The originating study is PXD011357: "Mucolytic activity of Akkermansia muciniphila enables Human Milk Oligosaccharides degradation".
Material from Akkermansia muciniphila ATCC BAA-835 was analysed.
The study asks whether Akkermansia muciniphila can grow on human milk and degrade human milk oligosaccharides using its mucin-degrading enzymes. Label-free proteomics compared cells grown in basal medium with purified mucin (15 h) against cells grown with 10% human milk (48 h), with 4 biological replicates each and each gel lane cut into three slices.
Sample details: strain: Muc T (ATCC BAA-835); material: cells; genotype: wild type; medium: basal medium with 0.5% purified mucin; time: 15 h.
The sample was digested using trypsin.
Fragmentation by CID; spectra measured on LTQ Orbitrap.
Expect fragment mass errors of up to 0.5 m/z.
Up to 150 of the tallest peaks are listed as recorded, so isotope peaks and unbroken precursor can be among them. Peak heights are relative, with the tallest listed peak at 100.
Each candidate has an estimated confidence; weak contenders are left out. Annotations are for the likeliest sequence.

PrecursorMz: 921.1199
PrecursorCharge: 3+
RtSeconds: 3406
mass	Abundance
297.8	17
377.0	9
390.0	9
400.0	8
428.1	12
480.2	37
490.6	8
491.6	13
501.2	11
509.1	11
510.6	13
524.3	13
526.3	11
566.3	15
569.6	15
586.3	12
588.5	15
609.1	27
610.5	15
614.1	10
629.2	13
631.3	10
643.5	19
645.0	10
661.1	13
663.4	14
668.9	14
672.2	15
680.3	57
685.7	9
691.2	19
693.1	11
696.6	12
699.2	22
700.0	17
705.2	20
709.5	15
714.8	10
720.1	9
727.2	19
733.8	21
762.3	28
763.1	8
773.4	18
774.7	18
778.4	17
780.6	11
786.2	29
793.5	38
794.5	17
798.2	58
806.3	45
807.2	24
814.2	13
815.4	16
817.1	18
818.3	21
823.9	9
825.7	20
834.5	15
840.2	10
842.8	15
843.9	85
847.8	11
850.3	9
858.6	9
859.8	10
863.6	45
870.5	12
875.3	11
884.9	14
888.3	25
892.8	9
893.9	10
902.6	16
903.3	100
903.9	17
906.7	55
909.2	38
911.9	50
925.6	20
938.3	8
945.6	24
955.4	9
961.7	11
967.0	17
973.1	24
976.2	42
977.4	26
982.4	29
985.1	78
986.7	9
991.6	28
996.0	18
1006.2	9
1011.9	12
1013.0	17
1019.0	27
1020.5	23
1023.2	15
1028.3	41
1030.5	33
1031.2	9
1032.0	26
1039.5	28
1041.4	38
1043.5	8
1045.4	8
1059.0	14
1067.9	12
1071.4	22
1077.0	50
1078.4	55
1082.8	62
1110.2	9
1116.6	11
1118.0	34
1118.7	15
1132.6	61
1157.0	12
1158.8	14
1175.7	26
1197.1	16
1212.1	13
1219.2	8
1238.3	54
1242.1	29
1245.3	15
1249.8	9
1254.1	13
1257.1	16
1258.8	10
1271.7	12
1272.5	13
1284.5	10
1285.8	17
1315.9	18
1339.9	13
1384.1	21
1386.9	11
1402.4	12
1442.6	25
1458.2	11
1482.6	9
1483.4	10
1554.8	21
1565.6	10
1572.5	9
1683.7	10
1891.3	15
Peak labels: 480.2 is y4, 609.1 is y5 +E, 680.3 is y6 +A, 793.5 is y7 +I, 906.7 is y8 +I, 1020.5 is y9 +N, 903.3 is y16^2+, 982.4 is y18^2+ +SA, 1032.0 is y19^2+ +V, 1082.8 is y20^2+ +T, 1118.0 is y21^2+ +A, 428.1 is b4, 798.2 is b8, 400.0 is b8^2+, 1442.6 is b14, 985.1 is b19^2+, 1041.4 is b20^2+ +I, 1077.0 is b21^2+ +A, 976.2 is b19-H2O^2+, 1132.6 is b22-H2O^2+, 794.5 is y7 isotope
Match: EVAQVATVSANWDAEIGNIIAEAM[+15.9949]DK
Match probability: 99%
Mods: oxidation on M24
Chemical formula: C118H189N31O43S
Theoretical neutral mass: 2760.3276 Da
Error: +3.7 ppm
Share of listed intensity explained: 29%
Bonds covered: 13 of 25
Protein: Chaperonin GroEL (groEL, B2UKV8)
Location: 142-167
Species: Akkermansia muciniphila
Measured neutral mass: 2760.338 Da